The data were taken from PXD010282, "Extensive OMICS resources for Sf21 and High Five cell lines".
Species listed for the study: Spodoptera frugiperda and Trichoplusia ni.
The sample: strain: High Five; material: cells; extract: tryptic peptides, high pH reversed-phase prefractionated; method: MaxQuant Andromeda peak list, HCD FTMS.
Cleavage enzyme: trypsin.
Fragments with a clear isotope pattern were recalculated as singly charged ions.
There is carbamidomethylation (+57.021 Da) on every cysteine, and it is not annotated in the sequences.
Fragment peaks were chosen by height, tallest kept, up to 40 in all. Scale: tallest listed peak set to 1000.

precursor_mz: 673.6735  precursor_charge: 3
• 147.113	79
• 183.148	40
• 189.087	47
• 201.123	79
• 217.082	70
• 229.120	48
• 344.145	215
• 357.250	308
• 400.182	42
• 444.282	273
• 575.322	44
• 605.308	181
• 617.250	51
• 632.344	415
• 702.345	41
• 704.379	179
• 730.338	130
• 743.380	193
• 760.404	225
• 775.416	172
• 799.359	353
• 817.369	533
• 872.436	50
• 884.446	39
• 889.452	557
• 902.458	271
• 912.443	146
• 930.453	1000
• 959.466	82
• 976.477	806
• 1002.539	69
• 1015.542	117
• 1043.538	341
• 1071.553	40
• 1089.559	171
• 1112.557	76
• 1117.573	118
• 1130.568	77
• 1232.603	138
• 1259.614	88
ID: DDRETLSLLSEQGMSPLK
Estimated confidence: near certain
Modifications: none
Chemical formula: C84H143N23O32S
Bonds covered: 12 of 17
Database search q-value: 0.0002
Taxon: Spodoptera frugiperda
Observed mass: 2017.999 Da
Stretches of unproven order: D1-T5, P16-L17
Peaks accounted for:
• 147.113	79 [y_1]
• 183.148	40 [n/a]
• 189.087	47 [internal SE-CO]
• 201.123	79 [internal LS]
• 217.082	70 [internal SE]
• 229.120	48 [n/a]
• 344.145	215 [n/a]
• 357.250	308 [y_3]
• 400.182	42 [b_7-H2O++]
• 444.282	273 [y_4]
• 575.322	44 [y_5]
• 605.308	181 [n/a]
• 617.250	51 [b_5]
• 632.344	415 [y_6]
• 702.345	41 [a_6]
• 704.379	179 [n/a]
• 730.338	130 [b_6]
• 743.380	193 [y_7-NH3]
• 760.404	225 [y_7]
• 775.416	172 [n/a]
• 799.359	353 [b_7-H2O]
• 817.369	533 [b_7]
• 872.436	50 [n/a]
• 884.446	39 [n/a]
• 889.452	557 [y_8]
• 902.458	271 [a_8]
• 912.443	146 [b_8-H2O]
• 930.453	1000 [b_8]
• 959.466	82 [n/a]
• 976.477	806 [y_9]
• 1002.539	69 [n/a]
• 1015.542	117 [a_9]
• 1043.538	341 [b_9]
• 1071.553	40 [y_10-H2O]
• 1089.559	171 [y_10]
• 1112.557	76 [b_10-H2O]
• 1117.573	118 [n/a]
• 1130.568	77 [b_10]
• 1232.603	138 [n/a]
• 1259.614	88 [b_11]